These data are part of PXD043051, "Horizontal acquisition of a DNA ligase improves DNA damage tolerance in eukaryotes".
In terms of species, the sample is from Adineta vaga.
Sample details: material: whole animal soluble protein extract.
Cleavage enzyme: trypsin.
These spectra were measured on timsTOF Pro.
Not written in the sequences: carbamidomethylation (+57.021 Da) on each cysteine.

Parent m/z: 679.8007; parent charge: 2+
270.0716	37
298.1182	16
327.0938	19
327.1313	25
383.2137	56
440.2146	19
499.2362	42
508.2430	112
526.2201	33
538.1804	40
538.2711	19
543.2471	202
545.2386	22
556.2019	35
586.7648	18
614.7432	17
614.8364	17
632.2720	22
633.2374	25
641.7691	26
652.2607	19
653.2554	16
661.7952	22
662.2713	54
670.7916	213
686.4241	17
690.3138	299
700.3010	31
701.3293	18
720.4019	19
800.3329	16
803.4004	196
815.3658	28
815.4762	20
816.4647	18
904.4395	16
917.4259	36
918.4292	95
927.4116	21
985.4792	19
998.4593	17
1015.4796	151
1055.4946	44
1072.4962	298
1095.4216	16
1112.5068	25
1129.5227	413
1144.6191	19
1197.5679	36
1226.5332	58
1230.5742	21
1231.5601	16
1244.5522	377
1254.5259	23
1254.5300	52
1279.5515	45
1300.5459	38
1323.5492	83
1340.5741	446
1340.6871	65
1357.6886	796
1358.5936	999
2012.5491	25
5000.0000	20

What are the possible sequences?
1. NDGGPDLFCHAR, probability 0.99

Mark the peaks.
[(270.0716, "b3-NH3"), (327.0938, "b4-NH3"), (327.1313, "int(DGGP)"), (383.2137, "y3"), (499.2362, "y8-H2O++"), (508.2430, "y8++"), (526.2201, "y4-NH3"), (543.2471, "y4"), (556.2019, "b6"), (652.2607, "b7-NH3"), (670.7916, "precursor-H2O++"), (690.3138, "y5"), (803.4004, "y6"), (918.4292, "y7"), (998.4593, "y8-NH3"), (1015.4796, "y8"), (1072.4962, "y9"), (1095.4216, "b10-H2O"), (1112.5068, "y10-NH3"), (1129.5227, "y10"), (1226.5332, "y11-H2O"), (1244.5522, "y11"), (1358.5936, "precursor")]

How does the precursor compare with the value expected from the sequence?
The mass error is +2.6 ppm, as the calculated m/z is 679.7989.

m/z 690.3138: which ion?
The peak at m/z 690.3138 is y5: the last 5 residues (FCHAR), charge 1+.

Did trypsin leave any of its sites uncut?
None present.

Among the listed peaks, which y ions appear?
y3, y4, y5, y6, y7, y8, y9, y10 and y11.